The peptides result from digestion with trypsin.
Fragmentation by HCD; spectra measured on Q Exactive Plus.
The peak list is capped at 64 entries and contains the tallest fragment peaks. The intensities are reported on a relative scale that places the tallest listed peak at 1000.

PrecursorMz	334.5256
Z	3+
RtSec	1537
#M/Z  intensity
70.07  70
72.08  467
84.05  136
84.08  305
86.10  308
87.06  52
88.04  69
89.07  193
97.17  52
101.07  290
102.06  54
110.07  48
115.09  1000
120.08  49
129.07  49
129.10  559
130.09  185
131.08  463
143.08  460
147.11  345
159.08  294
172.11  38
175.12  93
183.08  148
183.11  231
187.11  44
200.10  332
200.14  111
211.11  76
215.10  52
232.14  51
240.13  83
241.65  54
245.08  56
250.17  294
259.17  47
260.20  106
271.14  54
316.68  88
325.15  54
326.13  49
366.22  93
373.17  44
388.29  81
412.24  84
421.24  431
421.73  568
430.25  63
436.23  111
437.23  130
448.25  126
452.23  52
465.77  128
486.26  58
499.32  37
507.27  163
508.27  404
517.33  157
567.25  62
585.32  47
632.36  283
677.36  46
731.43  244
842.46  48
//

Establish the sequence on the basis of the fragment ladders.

The neutral mass of the precursor (m/z 334.5256, 3+) is 1000.555 Da.

Take water plus a proton (19.018) as the start and read the y series from the C-terminus:
y1 147.11: +128.09 = K
y2 260.20: +113.09 = L/I
y3 388.29: +128.09 = K
y4 517.33: +129.04 = E
y5 632.36: +115.03 = D
y6 731.43: +99.07 = V
Taking the last y ion from MH+ leaves 270.13 = a gap that may be N + R (this step gives no order)

From a start of one proton (1.007), the b ions read from the N-terminal end:
b2 143.08: +142.07 = a gap consistent with A + A
b3 271.14: +128.06 = Q

So far the sequence reads <142.07>QVDEKLK, with masses in place of the unread parts. L stands for leucine or isoleucine, which have the same mass.

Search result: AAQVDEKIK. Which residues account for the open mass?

Gap 142.07 -> AA (142.074)
The whole peptide comes to 1000.555 Da, against 1000.555 measured.

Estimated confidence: very high
Peak annotations:
72.08  immonium V
84.05  immonium E-H2O
84.08  immonium K-NH3
86.10  immonium L/I
88.04  immonium D
101.07  immonium Q
102.06  immonium E
115.09  a2+
129.10  y1-H2O+
130.09  y1-NH3+
143.08  b2+
147.11  y1+
172.11  AQ-CO internal
187.11  VD-CO internal
200.10  AQ internal
215.10  VD internal
245.08  DE internal
250.17  y4-H2O++
259.17  y4++
260.20  y2+
271.14  b3+
316.68  y5++
366.22  y6++
373.17  DEK internal
388.29  y3+
421.24  y7-H2O++
421.73  y7-NH3++
430.25  y7++
465.77  y8++
486.26  DEKI internal
499.32  y4-H2O+
517.33  y4+
632.36  y5+
731.43  y6+
842.46  y7-NH3+